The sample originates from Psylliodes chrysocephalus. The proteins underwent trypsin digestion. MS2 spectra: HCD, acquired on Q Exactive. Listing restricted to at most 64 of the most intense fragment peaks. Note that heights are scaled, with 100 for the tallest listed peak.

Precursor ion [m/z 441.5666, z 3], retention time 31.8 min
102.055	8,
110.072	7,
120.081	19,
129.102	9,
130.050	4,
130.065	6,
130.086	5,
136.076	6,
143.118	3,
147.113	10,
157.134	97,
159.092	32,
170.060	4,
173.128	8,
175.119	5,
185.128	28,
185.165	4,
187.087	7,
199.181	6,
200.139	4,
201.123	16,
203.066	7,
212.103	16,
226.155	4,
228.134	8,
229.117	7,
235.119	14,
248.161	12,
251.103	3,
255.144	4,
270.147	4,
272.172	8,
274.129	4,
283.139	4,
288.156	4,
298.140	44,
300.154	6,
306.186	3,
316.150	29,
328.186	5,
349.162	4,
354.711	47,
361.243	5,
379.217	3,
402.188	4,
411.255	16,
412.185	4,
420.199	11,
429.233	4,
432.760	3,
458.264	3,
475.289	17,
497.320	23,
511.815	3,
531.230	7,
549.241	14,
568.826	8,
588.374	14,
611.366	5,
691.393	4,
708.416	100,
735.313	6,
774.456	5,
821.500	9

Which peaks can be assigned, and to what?
147.113 -> y1 +K, 248.161 -> y2 +T, 361.243 -> y3 +L, 475.289 -> y4 +N, 588.374 -> y5 +L, 774.456 -> y6 +W, 235.119 -> b2 +HP, 349.162 -> b4 +GG, 420.199 -> b5 +A, 549.241 -> b6 +E, 735.313 -> b7 +W, 129.102 -> y1-H2O, 130.086 -> y1-NH3, 458.264 -> y4-NH3, 379.217 -> y6-NH3++, 274.129 -> b3-H2O, 402.188 -> b5-H2O, 531.230 -> b6-H2O, 212.103 -> int PGG, 283.139 -> int PGGA, 412.185 -> int PGGAE, 102.055 -> imm(E), 110.072 -> imm(H), 159.092 -> imm(W)

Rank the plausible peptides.
#1 HPGGAEWLNLTK (prob. 99%)
Probably mixed in: ALDSIIPNPKPR, charge 3, m/z 440.93; its peaks: 175.119 -> y1, 185.128 -> b2, 272.172 -> y2, 300.154 -> b3, 497.320 -> y4, 611.366 -> y5, 708.416 -> y6, 821.500 -> y7